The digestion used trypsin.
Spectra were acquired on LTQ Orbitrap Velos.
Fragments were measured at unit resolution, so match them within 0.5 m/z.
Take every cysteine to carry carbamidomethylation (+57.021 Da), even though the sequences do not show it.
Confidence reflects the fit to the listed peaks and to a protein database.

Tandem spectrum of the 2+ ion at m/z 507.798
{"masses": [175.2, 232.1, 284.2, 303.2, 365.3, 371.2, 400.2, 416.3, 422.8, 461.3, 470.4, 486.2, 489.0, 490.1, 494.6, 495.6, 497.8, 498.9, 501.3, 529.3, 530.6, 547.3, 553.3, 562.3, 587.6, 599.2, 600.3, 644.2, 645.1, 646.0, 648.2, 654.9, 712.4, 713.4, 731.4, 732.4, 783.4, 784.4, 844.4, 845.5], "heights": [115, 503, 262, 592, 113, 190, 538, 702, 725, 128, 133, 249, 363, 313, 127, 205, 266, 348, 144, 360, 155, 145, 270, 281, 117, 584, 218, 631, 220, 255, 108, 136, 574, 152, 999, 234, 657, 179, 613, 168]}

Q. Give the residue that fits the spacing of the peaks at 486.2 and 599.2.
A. Difference 113.0, in line with leucine or isoleucine (L/I) (residue mass 113.1).

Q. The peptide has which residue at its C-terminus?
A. R, arginine.

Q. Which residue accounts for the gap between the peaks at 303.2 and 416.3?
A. Peak-to-peak difference 113.1; matches leucine or isoleucine (L/I), residue mass 113.1.

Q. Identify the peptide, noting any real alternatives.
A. GIISDIIAGR (near certain)

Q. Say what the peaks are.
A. [(175.2, "y(1)+"), (232.1, "y(2)+"), (303.2, "y(3)+"), (416.3, "y(4)+"), (529.3, "y(5)+"), (644.2, "y(6)+"), (731.4, "y(7)+"), (844.4, "y(8)+"), (422.8, "y(8)++"), (284.2, "b(3)+"), (371.2, "b(4)+"), (486.2, "b(5)+"), (599.2, "b(6)+"), (712.4, "b(7)+"), (783.4, "b(8)+"), (470.4, "y(9)-H2O++"), (498.9, "precursor-H2O++"), (600.3, "b(6)+ iso1"), (645.1, "y(6)+ iso1"), (713.4, "b(7)+ iso1"), (732.4, "y(7)+ iso1"), (784.4, "b(8)+ iso1"), (845.5, "y(8)+ iso1")]

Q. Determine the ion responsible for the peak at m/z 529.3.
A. The ion y(5)+ accounts for m/z 529.3: the last 5 residues (IIAGR), charge 1+.

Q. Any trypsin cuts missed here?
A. No, none.

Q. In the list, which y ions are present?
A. y1, y2, y3, y4, y5, y6, y7 and y8.

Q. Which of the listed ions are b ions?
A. b3, b4, b5, b6, b7 and b8.